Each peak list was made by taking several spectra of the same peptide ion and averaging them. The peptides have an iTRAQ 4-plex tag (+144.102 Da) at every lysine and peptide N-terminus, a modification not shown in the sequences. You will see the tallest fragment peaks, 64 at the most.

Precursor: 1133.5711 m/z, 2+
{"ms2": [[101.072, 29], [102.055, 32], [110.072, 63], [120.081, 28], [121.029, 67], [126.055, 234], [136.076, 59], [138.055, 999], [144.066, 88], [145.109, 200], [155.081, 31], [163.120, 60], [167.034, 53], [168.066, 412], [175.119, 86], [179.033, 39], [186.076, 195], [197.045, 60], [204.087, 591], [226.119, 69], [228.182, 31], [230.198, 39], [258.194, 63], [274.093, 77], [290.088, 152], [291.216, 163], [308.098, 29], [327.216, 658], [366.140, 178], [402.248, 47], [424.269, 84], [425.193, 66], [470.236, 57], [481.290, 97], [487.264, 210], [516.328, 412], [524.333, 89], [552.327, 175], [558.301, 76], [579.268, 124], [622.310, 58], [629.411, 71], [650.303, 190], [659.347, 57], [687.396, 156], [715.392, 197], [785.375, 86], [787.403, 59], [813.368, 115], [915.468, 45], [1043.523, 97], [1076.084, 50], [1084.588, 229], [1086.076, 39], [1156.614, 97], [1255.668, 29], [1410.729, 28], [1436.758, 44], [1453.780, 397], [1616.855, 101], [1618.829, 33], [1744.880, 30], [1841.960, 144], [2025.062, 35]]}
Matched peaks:
mz,ion
175.119,y1 +R
487.264,y4 +PSQ
558.301,y5 +A
659.347,y6 +T
787.403,y7 +Q
915.468,y8 +Q
1043.523,y9 +Q
1156.614,y10 +I
1255.668,y11 +V
1453.780,y13 +PT
1616.855,y14 +Y
1841.960,y17 +PGA
258.194,b1 +L
425.193,b2 +S[+79.9663]
579.268,b4 +PG
650.303,b5 +A
813.368,b6 +Y
470.236,y4-NH3
1436.758,y13-NH3
327.216,b2-H3PO4
424.269,b3-H3PO4
481.290,b4-H3PO4
552.327,b5-H3PO4
715.392,b6-H3PO4
230.198,a1
622.310,a5
785.375,a6
1084.588,precursor-H3PO4 2+
155.081,internal PG
226.119,internal PGA
101.072,immonium Q
136.076,immonium Y
145.109,cleaved tag
Interpretation: LS[+79.9663]PGAYPTVIQQQTAPSQR (0.99)
Formula: C93[13C]3H157N27[15N]O33P | Calculated mass: 2265.1276 Da | Explained intensity: 47% | Source protein: Nuclear factor of activated T-cells, cytoplasmic 2 (Nfatc2, Q60591) | Residues: 859-877 | Protein's organism: Mus musculus

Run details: This one is from Mus musculus. Acquired with HCD fragmentation.